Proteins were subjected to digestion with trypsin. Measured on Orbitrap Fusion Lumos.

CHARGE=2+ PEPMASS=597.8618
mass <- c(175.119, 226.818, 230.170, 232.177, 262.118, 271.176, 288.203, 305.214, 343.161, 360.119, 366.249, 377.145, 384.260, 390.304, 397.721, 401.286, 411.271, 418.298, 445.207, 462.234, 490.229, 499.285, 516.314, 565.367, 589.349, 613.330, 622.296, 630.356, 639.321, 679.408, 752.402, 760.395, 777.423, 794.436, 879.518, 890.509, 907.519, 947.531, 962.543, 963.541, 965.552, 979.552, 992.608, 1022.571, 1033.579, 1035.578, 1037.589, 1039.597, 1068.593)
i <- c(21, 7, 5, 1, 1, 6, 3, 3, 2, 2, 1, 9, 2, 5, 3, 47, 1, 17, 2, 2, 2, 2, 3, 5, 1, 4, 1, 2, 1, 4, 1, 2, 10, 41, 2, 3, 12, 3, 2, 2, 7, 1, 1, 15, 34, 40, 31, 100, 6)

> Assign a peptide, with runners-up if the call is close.
[TMTpro]-IFNDLLR
How sure: almost certain, 99%

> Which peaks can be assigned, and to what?
  175.119 y1
  288.203 y2
  401.286 y3
  516.314 y4
  630.356 y5
  777.423 y6
  418.298 b1
  565.367 b2
  679.408 b3
  794.436 b4
  907.519 b5
  271.176 y2-NH3
  384.260 y3-NH3
  499.285 y4-NH3
  613.330 y5-NH3
  760.395 y6-NH3
  390.304 a1
  879.518 a5
  589.349 precursor-NH3 2+
  262.118 FN internal
  343.161 NDL internal
  377.145 FND internal
  490.229 FNDL internal
  305.214 intact tag

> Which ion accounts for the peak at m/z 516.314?
The peak at m/z 516.314 comes from y4, that is, the last 4 residues (DLLR), charge 1+.